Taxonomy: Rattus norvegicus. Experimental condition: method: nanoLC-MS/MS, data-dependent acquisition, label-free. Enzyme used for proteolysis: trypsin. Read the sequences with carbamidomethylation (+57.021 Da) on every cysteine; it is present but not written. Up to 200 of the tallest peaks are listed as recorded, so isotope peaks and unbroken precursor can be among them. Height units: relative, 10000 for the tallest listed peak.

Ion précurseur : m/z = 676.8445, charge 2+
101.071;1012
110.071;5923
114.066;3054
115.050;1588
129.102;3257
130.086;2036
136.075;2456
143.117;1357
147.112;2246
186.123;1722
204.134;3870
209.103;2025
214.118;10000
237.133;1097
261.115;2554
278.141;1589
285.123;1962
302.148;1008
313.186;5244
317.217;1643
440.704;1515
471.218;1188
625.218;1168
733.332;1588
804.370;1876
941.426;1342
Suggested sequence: [Carbamyl]-AVVVHAGEDDLGK, probability 0.90
Calculated mass: 1351.6732 Da; Precursor mass error: +0.9 ppm; Intensity explained: 73%; Measured neutral mass: 1351.674 Da; Order not fixed by the main ion series: G7-D10
Peak assignments: imm. H (110.071), b1 (115.050), y1-H2O (129.102), y1-NH3 (130.086), y1 (147.112), a2 (186.123), y2 (204.134), internal HA (209.103), b2 (214.118), internal VH (237.133), b3 (313.186), y3 (317.217), y9²⁺ (471.218), y7 (733.332), y8 (804.370), y9 (941.426)